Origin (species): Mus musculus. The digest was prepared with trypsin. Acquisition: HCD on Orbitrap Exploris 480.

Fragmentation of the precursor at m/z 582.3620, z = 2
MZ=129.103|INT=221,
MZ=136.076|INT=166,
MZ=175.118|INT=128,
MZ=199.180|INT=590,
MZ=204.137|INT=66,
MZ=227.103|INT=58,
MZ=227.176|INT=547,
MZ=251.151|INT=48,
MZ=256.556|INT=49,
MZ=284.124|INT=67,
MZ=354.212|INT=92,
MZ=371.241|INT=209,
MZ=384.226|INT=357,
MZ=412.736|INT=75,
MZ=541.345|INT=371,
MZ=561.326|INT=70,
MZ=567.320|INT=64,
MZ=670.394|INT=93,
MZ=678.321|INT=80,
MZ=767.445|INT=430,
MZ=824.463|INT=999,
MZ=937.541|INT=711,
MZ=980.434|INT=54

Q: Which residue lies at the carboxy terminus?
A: Arginine, symbol R.

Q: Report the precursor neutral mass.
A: With 1.00728 as the proton mass, (m/z − 1.00728) × 2 = 1162.709 Da.

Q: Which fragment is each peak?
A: 175.118 = y1+, 199.180 = a2+, 227.103 = internal PE, 227.176 = b2+, 284.124 = internal GPE, 354.212 = y3-NH3+, 371.241 = y3+, 384.226 = y7++, 412.736 = y8++, 541.345 = y5+, 670.394 = y6+, 767.445 = y7+, 824.463 = y8+, 937.541 = y9+

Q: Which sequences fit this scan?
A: ILLGPEGIPVR
Confidence in the match: 99%